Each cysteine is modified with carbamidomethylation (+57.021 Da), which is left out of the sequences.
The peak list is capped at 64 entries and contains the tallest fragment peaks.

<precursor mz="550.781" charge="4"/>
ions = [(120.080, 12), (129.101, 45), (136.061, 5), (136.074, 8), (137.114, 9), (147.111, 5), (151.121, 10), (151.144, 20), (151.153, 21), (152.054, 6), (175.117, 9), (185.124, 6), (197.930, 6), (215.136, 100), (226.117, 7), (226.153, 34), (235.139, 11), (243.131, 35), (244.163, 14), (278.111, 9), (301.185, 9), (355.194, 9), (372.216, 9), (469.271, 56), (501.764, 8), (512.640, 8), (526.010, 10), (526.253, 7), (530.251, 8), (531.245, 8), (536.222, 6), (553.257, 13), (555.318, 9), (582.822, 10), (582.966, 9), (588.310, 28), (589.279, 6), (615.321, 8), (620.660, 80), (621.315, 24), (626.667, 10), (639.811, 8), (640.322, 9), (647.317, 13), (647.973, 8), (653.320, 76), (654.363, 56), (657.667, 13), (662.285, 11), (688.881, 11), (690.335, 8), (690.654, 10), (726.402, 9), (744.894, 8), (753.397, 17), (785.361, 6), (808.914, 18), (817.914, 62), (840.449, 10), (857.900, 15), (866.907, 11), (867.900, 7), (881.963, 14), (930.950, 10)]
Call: LEPKEES[+79.9663]PTRINGSIPAGPK
ID confidence: 98%
Modified residues: phosphorylation on S7; Chemical formula: C92H155N26O34P; Theoretical neutral mass: 2199.0937 Da; Cleavages seen: 12 of 19; Taxon: Homo sapiens
Ion assignments: [(147.111, "y1"), (244.163, "y2"), (301.185, "y3"), (372.216, "y4"), (469.271, "y5"), (235.139, "y5^2"), (726.402, "y8"), (840.449, "y9"), (555.318, "y11^2"), (654.363, "y13^2"), (866.907, "y16^2"), (930.950, "y17^2"), (653.320, "y18^3"), (243.131, "b2"), (129.101, "y1-H2O"), (226.153, "y2-H2O"), (355.194, "y4-NH3"), (753.397, "y15-H3PO4^2"), (817.914, "y16-H3PO4^2"), (881.963, "y17-H3PO4^2"), (857.900, "b15-NH3^2"), (215.136, "a2"), (226.117, "PAG internal")]

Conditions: The sample was obtained from Homo sapiens. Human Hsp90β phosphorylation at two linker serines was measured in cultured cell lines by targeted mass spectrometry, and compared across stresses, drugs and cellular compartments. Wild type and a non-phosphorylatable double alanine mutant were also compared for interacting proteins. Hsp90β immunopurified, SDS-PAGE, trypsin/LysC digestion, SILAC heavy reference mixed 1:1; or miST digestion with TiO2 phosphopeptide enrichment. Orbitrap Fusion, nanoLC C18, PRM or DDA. Source instrument: Orbitrap Fusion.